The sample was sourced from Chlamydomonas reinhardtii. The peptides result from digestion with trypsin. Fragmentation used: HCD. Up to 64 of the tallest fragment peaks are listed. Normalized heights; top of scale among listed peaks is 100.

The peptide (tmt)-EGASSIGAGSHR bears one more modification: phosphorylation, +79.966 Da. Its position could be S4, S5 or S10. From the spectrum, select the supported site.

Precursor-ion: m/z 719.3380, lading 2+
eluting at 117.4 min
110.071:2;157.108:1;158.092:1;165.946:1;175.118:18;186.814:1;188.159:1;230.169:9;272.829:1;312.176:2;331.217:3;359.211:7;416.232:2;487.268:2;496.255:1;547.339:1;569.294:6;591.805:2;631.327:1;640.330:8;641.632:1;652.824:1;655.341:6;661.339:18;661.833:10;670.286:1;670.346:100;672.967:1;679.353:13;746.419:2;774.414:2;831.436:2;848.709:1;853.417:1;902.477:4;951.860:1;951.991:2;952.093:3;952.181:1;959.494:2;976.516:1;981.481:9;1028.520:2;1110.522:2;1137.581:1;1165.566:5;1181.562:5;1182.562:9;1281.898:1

The answer is S10, corresponding to (tmt)-EGASSIGAGS(ph)HR. Looking at b6 at 774.414, b7 at 831.436 and b8 at 902.477, the match is with S10, not with S5. Evidence: b6 at 774.414, b7 at 831.436 and b8 at 902.477. Fits S10. Does not fit S4.

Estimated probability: 0.99
What each peak is:
- parent-H3PO4++, 670.35
- y1, 175.12
- y7-H3PO4, 679.35
- y11-H3PO4, 981.48
- cleaved tag, 230.17
- b1, 359.21
- b11-H3PO4, 1165.57
- b8, 902.48
- a1, 331.22
- b6, 774.41
- y2, 312.18
- b3, 487.27
- b10-H3PO4, 1028.52
- immonium H, 110.07
- b7, 831.44
- b9, 959.49
- a6, 746.42
- b2, 416.23
- y9-H3PO4, 853.42
- y1-H2O, 157.11
- y1-NH3, 158.09